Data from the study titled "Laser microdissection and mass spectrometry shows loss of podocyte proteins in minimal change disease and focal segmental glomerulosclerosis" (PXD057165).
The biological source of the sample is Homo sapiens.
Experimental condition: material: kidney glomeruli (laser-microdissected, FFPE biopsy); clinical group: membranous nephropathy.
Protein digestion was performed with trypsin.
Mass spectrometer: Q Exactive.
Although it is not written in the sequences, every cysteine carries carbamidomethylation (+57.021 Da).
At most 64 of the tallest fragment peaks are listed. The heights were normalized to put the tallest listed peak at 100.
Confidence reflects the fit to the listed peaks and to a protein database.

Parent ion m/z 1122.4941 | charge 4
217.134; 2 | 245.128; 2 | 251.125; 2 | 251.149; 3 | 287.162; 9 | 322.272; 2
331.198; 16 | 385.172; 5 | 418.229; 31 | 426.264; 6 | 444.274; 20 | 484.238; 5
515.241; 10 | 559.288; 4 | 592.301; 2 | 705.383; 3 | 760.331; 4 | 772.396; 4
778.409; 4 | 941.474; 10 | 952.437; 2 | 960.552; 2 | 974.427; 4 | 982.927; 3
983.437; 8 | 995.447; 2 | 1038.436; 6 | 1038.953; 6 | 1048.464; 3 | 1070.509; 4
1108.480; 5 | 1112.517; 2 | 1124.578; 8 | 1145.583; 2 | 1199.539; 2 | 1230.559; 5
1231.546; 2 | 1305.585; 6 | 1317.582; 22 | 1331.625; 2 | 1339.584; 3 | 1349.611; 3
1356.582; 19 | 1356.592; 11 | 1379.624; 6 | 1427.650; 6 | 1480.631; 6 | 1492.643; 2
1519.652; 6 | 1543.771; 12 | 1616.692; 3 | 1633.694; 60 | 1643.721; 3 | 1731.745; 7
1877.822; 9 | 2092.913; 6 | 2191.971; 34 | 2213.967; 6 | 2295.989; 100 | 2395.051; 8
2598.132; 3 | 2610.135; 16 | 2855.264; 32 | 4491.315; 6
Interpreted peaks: 331.198: y3, 418.229: y4, 778.409: y7, 941.474: y8, 1070.509: y9, 1230.559: y10, 1317.582: y11, 1480.631: y12, 1643.721: y13, 2295.989: y19, 2395.051: y20, 2610.135: y22, 1305.585: y22^2, 1427.650: y24^2, 251.149: b2, 592.301: b5, 705.383: b6, 1112.517: b9, 1356.582: b11, 1519.652: b12, 760.331: b12^2, 1633.694: b13, 1877.822: b15, 982.927: b16^2, 2092.913: b17, 2191.971: b18, 2598.132: b22, 1616.692: b13-NH3, 974.427: b16-NH3^2, 1038.436: b17-NH3^2, 217.134: PF-CO internal, 245.128: PF internal, 559.288: PFSQV internal
Shortlist: {"IHHGFLYDEEDYNPFSQVPTGEVFYYSCEYNFVSPSK + a sodium ion in place of a proton (+21.982 Da) (site open)": "90%"}
Source protein: Complement factor H-related protein 5 (CFHR5, Q9BXR6); Location: 28-64; Taxon: Homo sapiens